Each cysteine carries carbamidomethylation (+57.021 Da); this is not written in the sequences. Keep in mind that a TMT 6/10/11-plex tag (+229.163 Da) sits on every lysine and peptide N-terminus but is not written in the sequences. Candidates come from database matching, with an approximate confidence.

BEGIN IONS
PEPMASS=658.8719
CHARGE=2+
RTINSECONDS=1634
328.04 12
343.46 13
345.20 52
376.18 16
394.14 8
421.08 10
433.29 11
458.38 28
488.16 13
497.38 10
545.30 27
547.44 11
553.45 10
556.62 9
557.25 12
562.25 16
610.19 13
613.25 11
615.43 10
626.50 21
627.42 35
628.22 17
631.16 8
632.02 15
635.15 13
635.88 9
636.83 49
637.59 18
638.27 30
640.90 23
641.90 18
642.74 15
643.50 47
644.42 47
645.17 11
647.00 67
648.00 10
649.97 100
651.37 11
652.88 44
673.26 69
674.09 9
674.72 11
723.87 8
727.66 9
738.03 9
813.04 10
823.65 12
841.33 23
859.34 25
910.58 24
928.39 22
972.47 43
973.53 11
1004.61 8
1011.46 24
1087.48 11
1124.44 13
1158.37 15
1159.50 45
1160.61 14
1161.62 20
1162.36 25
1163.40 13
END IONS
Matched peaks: 345.20 (b1+), 458.38 (b2+), 545.30 (b3+), 547.44 (y5+), 644.42 (y6+), 649.97 (prec-H2O++), 673.26 (b4+), 674.09 (b4+ isotope), 841.33 (b6+), 859.34 (y8+), 928.39 (b7+), 972.47 (y9+), 973.53 (y9+ isotope), 1011.46 (b8-H2O+)
Candidates:
  DISQPASTLR, probability 99%
Modified residues: only the fixed ones
Theoretical neutral mass: 1315.7299 Da
Precursor mass error: -0.5 ppm
Explained intensity: 36%
Bonds covered: 7 of 9
From protein: Dynamin-binding protein (Dnmbp, Q6TXD4)
Residues: 1457-1466
Order not shown by the fragments: T8-R10

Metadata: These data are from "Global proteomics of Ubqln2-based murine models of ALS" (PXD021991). The study's record names Homo sapiens and Mus musculus. Sample details: material: hippocampus; tmt channels: Ubqln2 knockout and wild type littermates mixed; method: TMT10-plex SPS-MS3, Orbitrap Fusion; fraction: 1. Protein cleavage by trypsin. Fragmentation was carried out by CID. Fragments were measured at unit resolution, so match them within 0.5 m/z.